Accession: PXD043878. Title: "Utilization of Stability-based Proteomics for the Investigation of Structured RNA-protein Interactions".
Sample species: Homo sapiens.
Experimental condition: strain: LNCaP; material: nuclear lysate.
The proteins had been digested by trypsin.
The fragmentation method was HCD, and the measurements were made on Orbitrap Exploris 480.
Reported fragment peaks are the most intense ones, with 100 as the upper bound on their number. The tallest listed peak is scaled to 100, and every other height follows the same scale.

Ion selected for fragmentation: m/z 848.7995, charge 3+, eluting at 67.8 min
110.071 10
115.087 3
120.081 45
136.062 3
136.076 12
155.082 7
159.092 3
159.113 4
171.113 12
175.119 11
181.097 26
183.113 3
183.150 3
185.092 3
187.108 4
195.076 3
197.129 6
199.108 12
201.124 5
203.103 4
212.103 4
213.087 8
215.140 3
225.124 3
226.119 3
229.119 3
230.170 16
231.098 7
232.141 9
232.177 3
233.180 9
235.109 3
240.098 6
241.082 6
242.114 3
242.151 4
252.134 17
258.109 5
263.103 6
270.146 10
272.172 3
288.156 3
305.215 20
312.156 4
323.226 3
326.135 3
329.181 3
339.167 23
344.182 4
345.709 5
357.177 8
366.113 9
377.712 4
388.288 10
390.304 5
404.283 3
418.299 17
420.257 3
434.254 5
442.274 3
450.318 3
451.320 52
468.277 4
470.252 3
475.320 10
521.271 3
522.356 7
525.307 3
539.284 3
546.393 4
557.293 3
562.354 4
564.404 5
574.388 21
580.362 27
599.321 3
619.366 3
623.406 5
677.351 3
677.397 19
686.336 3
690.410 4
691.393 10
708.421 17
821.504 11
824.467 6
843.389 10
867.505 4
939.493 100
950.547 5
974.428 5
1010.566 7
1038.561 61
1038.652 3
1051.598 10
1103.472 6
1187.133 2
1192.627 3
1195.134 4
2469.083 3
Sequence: [TMTpro]-LGVCFDVPTASVTEIQEK[TMTpro] (confidence 0.99)
Modified residues: a TMTpro tag on the N-terminus and a TMTpro tag on K18
Elemental formula: C101[13C]14H188N22[15N]4O35S
Error: -1.4 ppm
Share of listed intensity explained: 70%
Bond coverage: 13 of 17
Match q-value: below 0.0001
Organism: Homo sapiens
Measured neutral mass: 2543.377 Da
Peak annotations: 120.081 imm. F; 159.113 internal SV-CO; 171.113 internal PT-CO; 181.097 internal PT-H2O; 183.113 internal VT-H2O; 187.108 internal SV; 197.129 internal VP; 199.108 internal PT; 201.124 internal VT; 203.103 internal TE-CO; 213.087 internal TE-H2O; 231.098 internal TE; 235.109 internal FD-CO; 240.098 internal QE-H2O; 242.151 internal IQ; 252.134 internal PTA-H2O; 258.109 internal QE; 263.103 internal FD; 270.146 internal PTA; 288.156 internal SVT; 305.215 whole tag; 312.156 internal DVP; 344.182 internal TEI; 345.709 y3-H2O++; 357.177 internal PTAS; 366.113 internal CFD; 390.304 a1; 418.299 b1; 451.320 y1; 475.320 b2; 546.393 a3; 557.293 internal PTASVT; 562.354 y2-H2O; 574.388 b3; 580.362 y2; 677.397 b4; 690.410 y3-H2O; 691.393 y3-NH3; 708.421 y3; 821.504 y4; 824.467 b5; 939.493 b6; 950.547 y5; 1010.566 a7; 1038.561 b7; 1051.598 y6